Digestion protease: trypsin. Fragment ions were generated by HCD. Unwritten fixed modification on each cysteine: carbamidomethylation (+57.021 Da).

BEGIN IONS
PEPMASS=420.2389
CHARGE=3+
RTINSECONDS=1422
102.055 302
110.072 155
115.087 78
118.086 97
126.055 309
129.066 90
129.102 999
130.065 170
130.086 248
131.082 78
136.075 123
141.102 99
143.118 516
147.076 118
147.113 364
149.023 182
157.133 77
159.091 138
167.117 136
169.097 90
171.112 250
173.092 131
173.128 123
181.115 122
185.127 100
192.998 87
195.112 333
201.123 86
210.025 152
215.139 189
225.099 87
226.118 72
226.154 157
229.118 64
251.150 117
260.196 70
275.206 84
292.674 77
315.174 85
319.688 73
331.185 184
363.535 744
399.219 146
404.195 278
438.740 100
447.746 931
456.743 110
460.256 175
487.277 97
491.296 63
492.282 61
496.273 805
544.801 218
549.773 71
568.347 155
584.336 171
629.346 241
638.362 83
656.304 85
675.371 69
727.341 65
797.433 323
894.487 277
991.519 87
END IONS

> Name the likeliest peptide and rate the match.
VAPPPPAPKPCK
Reliability: 0.99
Competing matches: none found

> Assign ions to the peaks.
129.102,y1-H2O
447.746,y8²⁺
496.273,y9²⁺
363.535,y10³⁺
143.118,a2
147.113,y1
797.433,y7
404.195,y3
894.487,y8
171.112,b2
130.086,y1-NH3
629.346,y5
544.801,y10²⁺
331.185,y9³⁺
460.256,int. PPPPA
399.219,y7²⁺
315.174,y5²⁺
491.296,int. PPAPK